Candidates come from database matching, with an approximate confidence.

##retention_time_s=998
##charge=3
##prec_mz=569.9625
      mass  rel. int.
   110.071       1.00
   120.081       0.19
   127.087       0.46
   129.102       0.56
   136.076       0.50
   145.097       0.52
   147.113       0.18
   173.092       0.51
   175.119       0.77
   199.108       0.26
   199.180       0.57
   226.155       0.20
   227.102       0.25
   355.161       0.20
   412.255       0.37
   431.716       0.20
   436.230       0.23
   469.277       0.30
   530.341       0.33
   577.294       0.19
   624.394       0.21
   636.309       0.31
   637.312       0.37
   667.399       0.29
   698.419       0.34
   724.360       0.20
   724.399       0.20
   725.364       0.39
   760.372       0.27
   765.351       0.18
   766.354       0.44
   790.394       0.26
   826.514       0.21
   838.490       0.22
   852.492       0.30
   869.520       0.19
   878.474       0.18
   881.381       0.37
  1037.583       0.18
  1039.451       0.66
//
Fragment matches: 175.119 y1, 530.341 y4, 667.399 y5, 173.092 b2, 145.097 a2, 355.161 int(PEQ), 110.071 imm. H
Rank 1: TATPEQAQDVHAK[Carbamyl]LR
Estimated probability: 30%
Neutral mass: 1706.866 Da

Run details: Source organism: Scylla paramamosain. The peptides result from digestion with trypsin. The mass spectrometer used was Orbitrap Fusion Lumos, with HCD as the fragmentation method.